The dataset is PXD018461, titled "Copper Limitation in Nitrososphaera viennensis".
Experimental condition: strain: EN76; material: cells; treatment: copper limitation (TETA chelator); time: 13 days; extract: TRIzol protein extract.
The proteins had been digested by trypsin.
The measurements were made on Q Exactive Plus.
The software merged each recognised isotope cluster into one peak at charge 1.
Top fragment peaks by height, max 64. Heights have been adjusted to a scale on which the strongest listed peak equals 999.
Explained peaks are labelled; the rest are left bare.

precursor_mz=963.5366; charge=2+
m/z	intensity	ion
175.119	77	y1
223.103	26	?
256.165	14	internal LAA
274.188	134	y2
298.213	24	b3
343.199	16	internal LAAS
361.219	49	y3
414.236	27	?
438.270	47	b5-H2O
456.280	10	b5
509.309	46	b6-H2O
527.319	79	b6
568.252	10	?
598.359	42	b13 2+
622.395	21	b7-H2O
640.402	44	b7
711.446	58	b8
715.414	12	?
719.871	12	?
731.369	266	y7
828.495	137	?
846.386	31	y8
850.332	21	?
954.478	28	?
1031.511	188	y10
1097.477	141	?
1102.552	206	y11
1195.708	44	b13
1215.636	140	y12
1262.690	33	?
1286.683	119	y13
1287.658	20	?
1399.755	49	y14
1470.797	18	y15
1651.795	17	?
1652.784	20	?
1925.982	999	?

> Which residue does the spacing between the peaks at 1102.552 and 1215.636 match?
gap=113.084; residue=leucine or isoleucine (L/I); residue mass=113.084

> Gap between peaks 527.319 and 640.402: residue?
The gap is 113.083, which matches leucine or isoleucine (L/I), residue mass 113.084.

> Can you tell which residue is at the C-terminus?
Arginine, symbol R.

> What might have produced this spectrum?
LLAASALAIAGKDPASDSVR (99%)

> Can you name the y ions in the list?
y1, y2, y3, y7, y8, y10, y11, y12, y13, y14 and y15.

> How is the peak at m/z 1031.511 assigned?
That peak, m/z 1031.511, is y10: the last 10 residues (GKDPASDSVR), charge 1+.

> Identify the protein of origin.
histidine kinase (NVIE_001040, A0A060HFY7), residues 74 to 93.